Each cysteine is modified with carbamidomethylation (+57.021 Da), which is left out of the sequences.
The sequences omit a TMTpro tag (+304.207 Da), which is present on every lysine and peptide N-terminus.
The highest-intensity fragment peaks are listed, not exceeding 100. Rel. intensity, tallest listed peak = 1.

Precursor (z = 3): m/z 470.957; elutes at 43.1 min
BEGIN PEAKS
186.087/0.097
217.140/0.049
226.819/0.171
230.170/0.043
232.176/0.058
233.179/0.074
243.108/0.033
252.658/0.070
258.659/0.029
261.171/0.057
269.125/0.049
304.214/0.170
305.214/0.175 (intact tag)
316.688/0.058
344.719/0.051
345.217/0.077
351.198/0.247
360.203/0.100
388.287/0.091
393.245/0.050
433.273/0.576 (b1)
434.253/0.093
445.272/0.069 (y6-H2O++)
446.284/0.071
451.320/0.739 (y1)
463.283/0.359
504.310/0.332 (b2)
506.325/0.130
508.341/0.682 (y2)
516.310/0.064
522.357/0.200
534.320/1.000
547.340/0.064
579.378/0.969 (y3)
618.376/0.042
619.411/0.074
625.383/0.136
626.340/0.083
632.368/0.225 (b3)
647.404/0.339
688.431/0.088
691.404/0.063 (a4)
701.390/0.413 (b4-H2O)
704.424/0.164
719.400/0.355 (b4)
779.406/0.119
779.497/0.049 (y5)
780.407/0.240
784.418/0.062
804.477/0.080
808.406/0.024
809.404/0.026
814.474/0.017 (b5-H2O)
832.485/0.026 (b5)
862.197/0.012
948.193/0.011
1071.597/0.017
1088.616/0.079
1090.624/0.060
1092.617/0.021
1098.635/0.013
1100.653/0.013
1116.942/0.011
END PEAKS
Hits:
- QAQSLAGK (very high, 99%)
Modifications: only the fixed ones; Formula: C49[13C]14H109N13[15N]4O18; Calculated mass: 1409.8488 Da; Neutral mass: 1409.849 Da

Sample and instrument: Digestion protease: trypsin. The instrument in this experiment was Orbitrap Fusion Lumos.